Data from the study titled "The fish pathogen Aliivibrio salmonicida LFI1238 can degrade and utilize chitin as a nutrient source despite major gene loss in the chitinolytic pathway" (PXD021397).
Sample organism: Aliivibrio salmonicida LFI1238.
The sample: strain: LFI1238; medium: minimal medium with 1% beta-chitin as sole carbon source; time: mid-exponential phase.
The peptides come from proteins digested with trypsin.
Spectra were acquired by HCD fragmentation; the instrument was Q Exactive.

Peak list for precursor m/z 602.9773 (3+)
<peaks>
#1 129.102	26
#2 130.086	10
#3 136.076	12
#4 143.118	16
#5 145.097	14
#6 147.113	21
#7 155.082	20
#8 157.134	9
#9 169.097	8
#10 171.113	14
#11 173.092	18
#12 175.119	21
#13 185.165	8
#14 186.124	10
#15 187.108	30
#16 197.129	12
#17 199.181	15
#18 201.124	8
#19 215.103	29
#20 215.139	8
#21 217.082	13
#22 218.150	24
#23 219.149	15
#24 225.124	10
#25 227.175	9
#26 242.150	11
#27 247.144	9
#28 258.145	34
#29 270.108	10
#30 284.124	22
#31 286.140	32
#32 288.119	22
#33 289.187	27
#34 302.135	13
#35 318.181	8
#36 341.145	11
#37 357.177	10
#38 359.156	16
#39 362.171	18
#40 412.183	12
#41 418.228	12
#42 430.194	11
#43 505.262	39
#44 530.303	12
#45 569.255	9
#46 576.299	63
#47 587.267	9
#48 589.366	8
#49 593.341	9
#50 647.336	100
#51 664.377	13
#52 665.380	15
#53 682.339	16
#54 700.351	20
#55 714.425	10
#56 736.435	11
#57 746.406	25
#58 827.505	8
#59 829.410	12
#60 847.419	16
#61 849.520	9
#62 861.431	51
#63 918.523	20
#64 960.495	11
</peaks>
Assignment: ATELDGLFVDVAASEAAK
How sure: near certain
Next best: none close
Mods: none
Theoretical neutral mass: 1805.9047 Da
Precursor error: +3.0 ppm
Explained intensity: 73%
Backbone bonds with an ion: 14 of 17
Order not fixed by the main ion series: A1-T2, L4-G6
Fragment annotation: y7 at 647.34 | y6 at 576.30 | y9 at 861.43 | y5 at 505.26 | internal-LDG at 286.14 | internal-VD-CO at 187.11 | internal-VD at 215.10 | y3 at 289.19 | y1-H2O at 129.10 | y8 at 746.41 | y2 at 218.15 | internal-ASE at 288.12 | b3-H2O at 284.12 | y1 at 147.11 | b2-H2O at 155.08 | b7 at 700.35 | b2 at 173.09 | internal-FVD at 362.17 | internal-GL-CO at 143.12 | internal-AASE at 359.16 | b7-H2O at 682.34 | b8 at 847.42 | internal-FV-CO at 219.15 | y3^2 at 145.10 | internal-GL at 171.11 | b3 at 302.14 | internal-SE at 217.08 | y4 at 418.23 | b8-H2O at 829.41 | y10 at 960.50 | internal-VAA at 242.15 | y1-NH3 at 130.09 | internal-ASE-H2O at 270.11 | internal-DVAA at 357.18 | internal-FV at 247.14 | b6-H2O at 569.26 | b6 at 587.27 | internal-GLF at 318.18 | y2-NH3 at 201.12